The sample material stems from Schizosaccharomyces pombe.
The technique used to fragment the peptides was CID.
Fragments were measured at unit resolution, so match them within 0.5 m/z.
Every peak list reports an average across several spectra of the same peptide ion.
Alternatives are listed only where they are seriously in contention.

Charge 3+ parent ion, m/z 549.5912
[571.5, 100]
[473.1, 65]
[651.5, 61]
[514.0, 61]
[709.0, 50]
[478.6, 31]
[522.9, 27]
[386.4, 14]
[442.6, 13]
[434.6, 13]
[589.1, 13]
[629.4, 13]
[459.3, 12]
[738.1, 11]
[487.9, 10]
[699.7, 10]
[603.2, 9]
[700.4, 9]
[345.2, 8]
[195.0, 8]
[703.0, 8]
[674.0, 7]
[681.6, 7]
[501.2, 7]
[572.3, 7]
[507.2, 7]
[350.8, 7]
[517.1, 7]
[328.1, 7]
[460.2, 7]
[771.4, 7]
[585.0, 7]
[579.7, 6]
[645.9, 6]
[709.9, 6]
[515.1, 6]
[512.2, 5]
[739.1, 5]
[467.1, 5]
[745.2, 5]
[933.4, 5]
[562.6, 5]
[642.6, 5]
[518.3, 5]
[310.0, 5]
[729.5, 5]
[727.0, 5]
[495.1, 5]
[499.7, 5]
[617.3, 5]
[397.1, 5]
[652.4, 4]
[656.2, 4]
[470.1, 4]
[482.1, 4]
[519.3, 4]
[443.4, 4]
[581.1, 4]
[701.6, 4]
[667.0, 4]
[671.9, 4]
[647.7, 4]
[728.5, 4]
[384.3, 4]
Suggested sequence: ETDC(+57.02)DAALAAGIFHR - 0.99
Mods: carbamidomethylation on C4
Formula: C69H107N21O24S
Share of listed intensity explained: 60%
Source protein: Imidazole glycerol phosphate synthase hisHF (his4, O94303)
Position in protein: 506-520
Interpreted peaks: 571.5 y11^2, 473.1 y13^3, 651.5 y12^2, 514.0 y10^2, 709.0 y13^2, 478.6 y9^2, 386.4 y7^2, 442.6 y8^2, 434.6 y12^3 or y8-NH3^2, 629.4 y5, 459.3 y3, 603.2 b5-H2O, 700.4 y6, 328.1 b3-H2O, 771.4 y7, 701.6 y6 M+1